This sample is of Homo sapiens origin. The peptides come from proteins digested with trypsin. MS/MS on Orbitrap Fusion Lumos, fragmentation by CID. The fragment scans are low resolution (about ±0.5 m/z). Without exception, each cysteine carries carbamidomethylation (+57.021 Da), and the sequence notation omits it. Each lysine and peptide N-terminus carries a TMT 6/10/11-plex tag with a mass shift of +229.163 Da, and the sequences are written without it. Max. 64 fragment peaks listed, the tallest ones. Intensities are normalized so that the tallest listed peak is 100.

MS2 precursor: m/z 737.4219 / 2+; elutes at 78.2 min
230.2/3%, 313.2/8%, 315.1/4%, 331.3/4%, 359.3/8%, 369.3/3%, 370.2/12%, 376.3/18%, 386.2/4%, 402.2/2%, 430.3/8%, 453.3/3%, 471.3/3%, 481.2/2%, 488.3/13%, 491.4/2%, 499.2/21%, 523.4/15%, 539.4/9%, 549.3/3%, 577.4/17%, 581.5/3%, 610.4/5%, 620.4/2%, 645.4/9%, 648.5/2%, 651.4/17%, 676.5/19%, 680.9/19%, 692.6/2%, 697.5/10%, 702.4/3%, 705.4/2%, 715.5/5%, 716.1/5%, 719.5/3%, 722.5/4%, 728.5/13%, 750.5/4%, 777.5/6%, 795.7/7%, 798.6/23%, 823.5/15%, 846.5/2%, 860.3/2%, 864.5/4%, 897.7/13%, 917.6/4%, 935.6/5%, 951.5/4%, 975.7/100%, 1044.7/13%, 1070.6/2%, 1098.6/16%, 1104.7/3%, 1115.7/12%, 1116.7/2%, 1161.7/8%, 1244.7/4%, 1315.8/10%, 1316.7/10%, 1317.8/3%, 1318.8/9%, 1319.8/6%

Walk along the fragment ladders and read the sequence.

The precursor has m/z 737.4219 and charge 2+, which gives a neutral mass of 1472.829 Da.

y series, read from the C-terminus, starting from water plus a proton (19.018):
y1 376.3: +357.3 = K(+229.16)
y2 539.4: +163.1 = Y
y3 610.4: +71.0 = A
y4 697.5: +87.1 = S
y5 798.6: +101.1 = T
y6 897.7: +99.1 = V
y7 1044.7: +147.0 = F
y8 1115.7: +71.0 = A
Step from the final y ion to the whole peptide (MH+): 358.1 = E with the terminal +229.16

From the N-terminus, the b series, with one proton (1.007) as its origin:
b1 359.3: +358.3 = E with the terminal +229.16
b2 430.3: +71.0 = A
b3 577.4: +147.1 = F
b4 676.5: +99.1 = V
b5 777.5: +101.0 = T
b6 864.5: +87.0 = S
b7 935.6: +71.1 = A
b8 1098.6: +163.0 = Y
Mass difference, last b ion to MH+ minus H2O: 357.2 = K(+229.16)

Sequence matched: EAFVTSAYK (theoretical mass 1472.828 Da).

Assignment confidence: very strong
Peak annotations: 331.3 a(1), 359.3 b(1), 376.3 y(1), 402.2 a(2), 430.3 b(2), 539.4 y(2), 577.4 b(3), 610.4 y(3), 648.5 a(4), 676.5 b(4), 697.5 y(4), 728.5 precursor-H2O²⁺, 777.5 b(5), 798.6 y(5), 846.5 b(6)-H2O, 864.5 b(6), 897.7 y(6), 917.6 b(7)-H2O, 935.6 b(7), 1044.7 y(7), 1070.6 a(8), 1098.6 b(8), 1115.7 y(8), 1116.7 y(8) iso1